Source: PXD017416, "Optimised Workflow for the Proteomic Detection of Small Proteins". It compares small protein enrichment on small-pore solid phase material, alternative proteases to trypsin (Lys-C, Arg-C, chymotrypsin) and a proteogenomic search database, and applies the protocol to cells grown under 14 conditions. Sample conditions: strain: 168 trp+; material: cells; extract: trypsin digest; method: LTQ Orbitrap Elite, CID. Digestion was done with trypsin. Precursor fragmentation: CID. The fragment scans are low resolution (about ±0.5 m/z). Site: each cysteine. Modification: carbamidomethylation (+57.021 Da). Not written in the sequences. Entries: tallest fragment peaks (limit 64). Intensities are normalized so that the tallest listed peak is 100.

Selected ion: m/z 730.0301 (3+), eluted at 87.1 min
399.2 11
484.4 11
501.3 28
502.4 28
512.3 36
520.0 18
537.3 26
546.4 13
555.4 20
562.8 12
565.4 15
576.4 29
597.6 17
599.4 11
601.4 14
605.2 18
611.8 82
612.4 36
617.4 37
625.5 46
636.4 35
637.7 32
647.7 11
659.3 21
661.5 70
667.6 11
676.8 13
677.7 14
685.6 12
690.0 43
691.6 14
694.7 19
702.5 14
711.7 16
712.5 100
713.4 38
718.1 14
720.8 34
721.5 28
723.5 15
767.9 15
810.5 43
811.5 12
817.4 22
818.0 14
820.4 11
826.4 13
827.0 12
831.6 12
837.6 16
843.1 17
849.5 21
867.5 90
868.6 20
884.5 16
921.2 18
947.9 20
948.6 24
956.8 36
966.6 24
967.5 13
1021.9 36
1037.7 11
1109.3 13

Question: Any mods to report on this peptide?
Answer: Modifications to report: none.

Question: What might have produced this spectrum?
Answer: ILGHECAGEIAAVGSSVDQFK (very strong)

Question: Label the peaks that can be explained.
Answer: [(867.5, "y8"), (611.8, "b12++ or y12++"), (661.5, "b13++"), (810.5, "y7"), (690.0, "b14++"), (1021.9, "b20++"), (636.4, "y5"), (576.4, "b11++"), (537.3, "y4"), (966.6, "y9"), (849.5, "y8-H2O"), (868.6, "y8 M+1"), (723.5, "y6"), (811.5, "y7 M+1"), (1037.7, "y10")]

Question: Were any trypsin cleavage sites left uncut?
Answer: No missed sites.

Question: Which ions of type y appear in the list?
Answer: y4, y5, y6, y7, y8, y9 and y10.

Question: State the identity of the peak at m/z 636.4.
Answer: Peak m/z 636.4 -> y5: the last 5 residues (VDQFK), charge 1+.

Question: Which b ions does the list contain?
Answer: b11, b13, b14 and b20.